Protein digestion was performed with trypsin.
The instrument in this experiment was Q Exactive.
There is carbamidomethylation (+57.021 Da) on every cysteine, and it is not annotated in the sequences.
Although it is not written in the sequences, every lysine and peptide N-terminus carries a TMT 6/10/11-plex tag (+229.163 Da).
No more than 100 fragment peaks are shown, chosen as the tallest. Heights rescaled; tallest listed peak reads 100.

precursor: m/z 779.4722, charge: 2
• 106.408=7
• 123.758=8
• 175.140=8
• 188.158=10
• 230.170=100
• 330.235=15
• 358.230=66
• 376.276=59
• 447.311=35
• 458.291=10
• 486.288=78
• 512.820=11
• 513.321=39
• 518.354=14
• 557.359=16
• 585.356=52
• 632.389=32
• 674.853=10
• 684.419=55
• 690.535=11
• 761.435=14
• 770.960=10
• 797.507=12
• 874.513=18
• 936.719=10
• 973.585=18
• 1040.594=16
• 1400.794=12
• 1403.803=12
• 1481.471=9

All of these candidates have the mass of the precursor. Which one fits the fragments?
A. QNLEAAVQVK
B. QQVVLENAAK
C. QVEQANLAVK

Option B: QQVVLENAAK. The counts of b and y ions that match are 4 for A, 13 for B and 2 for C.

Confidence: 0.99
Ions assigned:
* 230.170 = tag ion
* 330.235 = a1
* 358.230 = b1
* 376.276 = y1
* 447.311 = y2
* 458.291 = a2
* 486.288 = b2
* 518.354 = y3
* 557.359 = a3
* 585.356 = b3
* 632.389 = y4
* 684.419 = b4
* 761.435 = y5
* 770.960 = parent-NH3²⁺
* 797.507 = b5
* 874.513 = y6
* 973.585 = y7
* 1040.594 = b7